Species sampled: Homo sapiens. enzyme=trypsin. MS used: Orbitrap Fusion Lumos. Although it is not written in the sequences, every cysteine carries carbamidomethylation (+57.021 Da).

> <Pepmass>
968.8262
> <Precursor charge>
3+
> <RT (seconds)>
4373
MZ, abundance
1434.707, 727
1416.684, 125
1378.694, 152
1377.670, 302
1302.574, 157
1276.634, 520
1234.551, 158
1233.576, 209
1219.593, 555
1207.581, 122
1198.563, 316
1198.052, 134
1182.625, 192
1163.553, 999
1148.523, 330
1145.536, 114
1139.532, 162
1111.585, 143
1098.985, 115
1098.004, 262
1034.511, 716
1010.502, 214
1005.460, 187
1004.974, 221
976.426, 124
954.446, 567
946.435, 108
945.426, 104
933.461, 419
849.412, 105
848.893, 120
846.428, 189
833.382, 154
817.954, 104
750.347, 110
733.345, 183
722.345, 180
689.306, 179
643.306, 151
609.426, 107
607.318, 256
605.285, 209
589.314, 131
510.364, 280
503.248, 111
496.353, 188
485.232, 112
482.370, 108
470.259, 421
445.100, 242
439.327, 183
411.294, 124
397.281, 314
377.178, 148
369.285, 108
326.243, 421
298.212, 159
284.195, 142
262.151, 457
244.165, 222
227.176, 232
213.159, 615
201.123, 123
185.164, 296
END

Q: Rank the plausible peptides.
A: VILLAVTGETPGGPNEHPATLDDHPEPK, firm

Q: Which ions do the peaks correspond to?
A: 213.159 [b2]; 954.446 [y18 2+]; 1219.593 [y11]; 326.243 [b3]; 470.259 [y4]; 1148.523 [y22 2+]; 1198.563 [y23 2+ isotope]; 397.281 [int. LLAV]; 185.164 [a2]; 510.364 [b5]; 1098.004 [y21 2+]; 607.318 [y5]; 244.165 [y2]; 1004.974 [y19 2+]; 1233.576 [y24 2+]; 439.327 [b4]; 722.345 [y6]; 298.212 [int. LLA]; 284.195 [int. LAV]; 1198.052 [y23 2+]; 589.314 [y5-H2O]; 411.294 [int. ILLA]; 848.893 [y15 2+]; 482.370 [a5]; 609.426 [b6]
Probable second peptide in the scan: LSSSQGTIETSLQDIDSR [z=2] - 201.123 [b2]; 262.151 [y2]; 377.178 [y3]; 503.248 [b5]; 605.285 [y5]; 733.345 [y6]; 846.428 [y7]; 933.461 [y8]; 1034.511 [y9]; 1163.553 [y10]; 1276.634 [y11]; 1434.707 [y13]